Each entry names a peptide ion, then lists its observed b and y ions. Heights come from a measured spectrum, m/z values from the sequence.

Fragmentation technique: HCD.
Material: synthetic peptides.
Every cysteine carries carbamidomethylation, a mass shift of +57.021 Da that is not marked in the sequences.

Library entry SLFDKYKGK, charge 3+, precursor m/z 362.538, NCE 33
147.113; 410 <y1> / 201.123; 240 <b2> / 204.134; 810 <y2> / 312.197; 200 <y5++> / 332.229; 720 <y3> /
369.711; 340 <y6++> / 443.245; 430 <y7++> / 495.293; 1000 <y4> / 499.787; 30 <y8++> / 623.388; 530 <y5> /
738.414; 660 <y6> / 885.483; 60 <y7>

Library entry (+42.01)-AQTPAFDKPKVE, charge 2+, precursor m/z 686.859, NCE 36
148.060; 50 <y1> / 242.114; 1000 <b2> / 247.129; 100 <y2> / 343.161; 170 <b3> / 375.224; 60 <y3> /
431.737; 30 <y7++> / 467.256; 40 <y8++> / 472.277; 440 <y4> / 511.251; 20 <b5> / 515.782; 260 <y9++> /
566.306; 50 <y10++> / 600.372; 200 <y5> / 613.332; 30 <b11++> / 715.398; 150 <y6> / 862.467; 150 <y7> /
933.504; 120 <y8> / 1030.557; 440 <y9> / 1131.604; 60 <y10>

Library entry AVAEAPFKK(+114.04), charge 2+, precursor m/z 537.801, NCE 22
171.113; 330 <b2> / 242.150; 200 <b3> / 261.156; 60 <y1> / 317.190; 20 <y4++> / 352.708; 60 <y5++> /
371.193; 210 <b4> / 389.251; 30 <y2> / 442.230; 320 <b5> / 452.748; 400 <y7++> / 502.282; 40 <y8++> /
536.319; 20 <y3> / 633.372; 1000 <y4> / 704.409; 430 <y5> / 814.446; 10 <b8> / 833.452; 270 <y6> /
904.489; 620 <y7>

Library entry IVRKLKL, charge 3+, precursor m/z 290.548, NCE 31
132.102; 220 <y1> / 249.182; 40 <b4++> / 260.197; 170 <y2> / 305.724; 30 <b5++> / 329.242; 100 <y5++> /
369.261; 20 <b3> / 369.771; 110 <b6++> / 373.281; 10 <y3> / 378.776; 1000 <y6++> / 497.356; 450 <b4> /
501.376; 30 <y4> / 610.440; 40 <b5> / 657.477; 20 <y5>

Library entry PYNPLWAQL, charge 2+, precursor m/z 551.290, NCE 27
132.102; 1000 <y1> / 260.160; 400 <y2> / 261.123; 90 <b2> / 331.198; 270 <y3> / 375.166; 630 <b3> /
472.219; 160 <b4> / 517.277; 240 <y4> / 585.303; 910 <b5> / 727.414; 210 <y6> / 771.382; 930 <b6> /
842.420; 430 <b7> / 970.478; 220 <b8>

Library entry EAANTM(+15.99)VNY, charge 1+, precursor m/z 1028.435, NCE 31
201.087; 263 <b2> / 272.124; 290 <b3> / 296.124; 605 <y2> / 386.167; 474 <b4> / 395.193; 237 <y3> /
487.215; 1000 <b5> / 542.228; 368 <y4> / 634.250; 790 <b6> / 643.276; 158 <y5> / 733.319; 211 <b7> /
828.356; 53 <y7>

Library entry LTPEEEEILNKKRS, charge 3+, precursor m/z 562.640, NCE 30
106.050; 14 <y1> / 215.139; 174 <b2> / 390.246; 29 <y3> / 429.780; 29 <y7++> / 518.341; 29 <y4> /
558.822; 29 <y9++> / 623.344; 159 <y10++> / 632.384; 58 <y5> / 687.865; 159 <y11++> / 736.391; 1000 <y12++> /
745.468; 29 <y6> / 786.915; 43 <y13++> / 858.552; 14 <y7>

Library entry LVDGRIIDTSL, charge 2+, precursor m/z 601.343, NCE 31
132.102; 310 <y1> / 213.160; 270 <b2> / 219.134; 370 <y2> / 541.309; 140 <b5> / 767.477; 170 <b7> /
874.499; 190 <y8> / 882.504; 540 <b8> / 983.552; 310 <b9> / 989.526; 1000 <y9> / 1070.584; 270 <b10> /
1088.595; 140 <y10>

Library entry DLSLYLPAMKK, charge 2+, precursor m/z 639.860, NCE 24
147.113; 70 <y1> / 229.118; 360 <b2> / 275.208; 70 <y2> / 316.150; 430 <b3> / 406.248; 30 <y3> /
425.746; 40 <y7++> / 429.234; 150 <b4> / 477.285; 30 <y4> / 482.288; 110 <y8++> / 525.804; 820 <y9++> /
574.338; 620 <y5> / 582.346; 160 <y10++> / 592.298; 160 <b5> / 687.422; 450 <y6> / 705.382; 80 <b6> /
850.486; 1000 <y7> / 963.570; 300 <y8> / 1004.512; 20 <b9> / 1050.602; 520 <y9>

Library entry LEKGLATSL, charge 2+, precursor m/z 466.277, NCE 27
132.102; 550 <y1> / 219.134; 1000 <y2> / 243.134; 230 <b2> / 320.182; 120 <y3> / 357.213; 50 <b7++> /
371.229; 20 <b3> / 391.219; 50 <y4> / 400.729; 110 <b8++> / 428.250; 40 <b4> / 541.334; 200 <b5> /
561.324; 20 <y6> / 612.372; 290 <b6> / 689.419; 550 <y7> / 713.419; 550 <b7> / 800.451; 500 <b8> /
818.462; 320 <y8>

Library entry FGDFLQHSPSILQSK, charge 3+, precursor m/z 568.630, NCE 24
147.113; 10 <y1> / 205.097; 280 <b2> / 234.145; 50 <y2> / 320.124; 230 <b3> / 362.203; 30 <y3> /
386.732; 90 <y7++> / 423.201; 40 <b7++> / 430.248; 30 <y8++> / 466.717; 100 <b8++> / 467.193; 20 <b4> /
475.287; 80 <y4> / 498.777; 110 <y9++> / 515.243; 10 <b9++> / 558.759; 30 <b10++> / 562.807; 110 <y10++> /
580.277; 40 <b5> / 588.372; 40 <y5> / 615.301; 10 <b11++> / 619.349; 240 <y11++> / 675.404; 50 <y6> /
692.883; 290 <y12++> / 708.335; 10 <b6> / 750.396; 630 <y13++> / 772.456; 250 <y7> / 778.907; 1000 <y14++> /
845.394; 10 <b7> / 859.488; 90 <y8> / 932.426; 30 <b8> / 996.547; 50 <y9>

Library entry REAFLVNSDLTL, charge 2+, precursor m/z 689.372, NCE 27
132.102; 70 <y1> / 233.150; 700 <y2> / 286.151; 10 <b2> / 346.234; 30 <y3> / 357.188; 30 <b3> /
358.708; 60 <b6++> / 415.730; 60 <b7++> / 459.246; 60 <b8++> / 504.257; 120 <b4> / 516.759; 250 <b9++> /
548.293; 20 <y5> / 573.301; 100 <b10++> / 617.341; 340 <b5> / 623.825; 660 <b11++> / 662.336; 50 <y6> /
716.409; 680 <b6> / 761.404; 20 <y7> / 830.452; 220 <b7> / 917.484; 100 <b8> / 1032.511; 1000 <b9> /
1145.595; 790 <b10> / 1246.643; 80 <b11>